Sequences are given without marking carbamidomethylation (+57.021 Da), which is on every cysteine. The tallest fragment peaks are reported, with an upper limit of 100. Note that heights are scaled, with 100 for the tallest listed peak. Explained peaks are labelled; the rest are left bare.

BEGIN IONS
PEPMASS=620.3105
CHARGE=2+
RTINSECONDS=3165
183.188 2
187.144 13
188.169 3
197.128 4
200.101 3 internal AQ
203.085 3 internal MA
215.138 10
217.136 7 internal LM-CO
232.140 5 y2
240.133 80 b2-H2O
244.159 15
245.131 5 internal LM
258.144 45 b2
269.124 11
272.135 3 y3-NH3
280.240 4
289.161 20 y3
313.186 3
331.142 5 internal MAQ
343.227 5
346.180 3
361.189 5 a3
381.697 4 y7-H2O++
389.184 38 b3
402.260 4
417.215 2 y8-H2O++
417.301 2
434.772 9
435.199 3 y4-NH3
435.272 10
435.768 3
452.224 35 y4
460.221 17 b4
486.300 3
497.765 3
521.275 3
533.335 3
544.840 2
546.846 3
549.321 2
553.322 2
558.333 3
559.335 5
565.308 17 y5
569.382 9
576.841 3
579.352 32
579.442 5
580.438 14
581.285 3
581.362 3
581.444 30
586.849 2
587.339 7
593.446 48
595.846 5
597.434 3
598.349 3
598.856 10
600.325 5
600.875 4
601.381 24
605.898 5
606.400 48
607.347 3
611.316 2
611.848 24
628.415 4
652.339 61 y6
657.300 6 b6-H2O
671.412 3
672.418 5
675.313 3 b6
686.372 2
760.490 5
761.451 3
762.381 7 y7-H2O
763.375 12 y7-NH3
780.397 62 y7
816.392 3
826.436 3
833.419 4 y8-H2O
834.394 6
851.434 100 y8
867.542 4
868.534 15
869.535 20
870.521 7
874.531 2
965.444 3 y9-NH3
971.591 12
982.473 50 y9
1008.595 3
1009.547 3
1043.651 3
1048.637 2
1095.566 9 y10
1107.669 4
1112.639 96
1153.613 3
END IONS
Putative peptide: [Carbamyl]-TLMAQSIYGGR
ID confidence: 0.99
Formula: C52H86N16O17S; Monoisotopic mass: 1238.6078 Da; Explained intensity: 49%; Bond coverage: 9 of 10; Protein's organism: Homo sapiens; Measured neutral mass: 1238.606 Da; Order taken from the database: G10-R11

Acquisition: The sample was sourced from Homo sapiens. Recorded for this sample: strain: BT-474; material: cultured breast cancer cells; extract: full proteome, hydrophilic strong anion exchange fractionation; fraction: 2. The protease here was trypsin. Fragmented by HCD.